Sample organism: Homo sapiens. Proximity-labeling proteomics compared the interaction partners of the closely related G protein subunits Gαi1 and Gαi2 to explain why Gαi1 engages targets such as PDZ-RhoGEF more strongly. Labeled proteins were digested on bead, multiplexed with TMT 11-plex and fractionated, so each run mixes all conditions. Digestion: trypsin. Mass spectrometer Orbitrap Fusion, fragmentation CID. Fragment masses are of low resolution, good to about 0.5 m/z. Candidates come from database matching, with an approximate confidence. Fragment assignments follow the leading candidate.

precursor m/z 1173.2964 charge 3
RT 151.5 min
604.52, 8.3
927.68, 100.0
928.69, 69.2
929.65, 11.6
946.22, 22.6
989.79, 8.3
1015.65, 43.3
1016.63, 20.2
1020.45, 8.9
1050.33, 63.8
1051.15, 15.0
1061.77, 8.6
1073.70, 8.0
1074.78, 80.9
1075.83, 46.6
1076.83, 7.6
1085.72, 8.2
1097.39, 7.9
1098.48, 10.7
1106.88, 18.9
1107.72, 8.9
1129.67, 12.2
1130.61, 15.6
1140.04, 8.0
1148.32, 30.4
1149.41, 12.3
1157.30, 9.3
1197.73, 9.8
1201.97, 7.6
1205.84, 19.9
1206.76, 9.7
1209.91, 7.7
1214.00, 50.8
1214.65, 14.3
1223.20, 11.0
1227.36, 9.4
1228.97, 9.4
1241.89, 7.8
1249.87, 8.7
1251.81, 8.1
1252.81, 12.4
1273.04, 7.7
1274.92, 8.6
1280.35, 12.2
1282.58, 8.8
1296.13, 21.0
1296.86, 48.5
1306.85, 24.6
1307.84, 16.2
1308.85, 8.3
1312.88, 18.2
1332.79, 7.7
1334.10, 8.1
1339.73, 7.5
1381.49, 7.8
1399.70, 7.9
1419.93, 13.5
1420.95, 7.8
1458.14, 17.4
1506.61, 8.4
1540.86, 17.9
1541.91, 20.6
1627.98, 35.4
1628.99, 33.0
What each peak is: [(604.52, "y3"), (927.68, "y6"), (1074.78, "y7"), (1205.84, "y8"), (1306.85, "y9"), (1419.93, "y10"), (946.22, "y14(2+)"), (989.79, "y15(2+)"), (1015.65, "b7"), (1241.89, "b9"), (1312.88, "b10"), (1540.86, "b12"), (1627.98, "b13"), (1050.33, "b17(2+)"), (1106.88, "b18(2+)"), (1157.30, "b19(2+)"), (1458.14, "b24(2+)"), (1148.32, "b19-H2O(2+)"), (1214.00, "b20-H2O(2+)"), (1296.13, "b21(2+) or y21(2+)"), (1016.63, "b7+i"), (1075.83, "y7+i"), (1206.76, "y8+i"), (1307.84, "y9+i"), (1420.95, "y10+i"), (1541.91, "b12+i"), (1628.99, "b13+i")]
Call: [TMT6plex]-MVLQNLSPEADLSPENMITMFPLLVEK[TMT6plex]
Match probability: 90%
Alternative assignments: nothing close
PTMs: a TMT 6/10/11-plex tag on the N-terminus and a TMT 6/10/11-plex tag on K27
Precursor error: -0.4 ppm
Intensity explained: 63%
Bonds covered: 11 of 26
Organism: Homo sapiens
Neutral mass: 3516.867 Da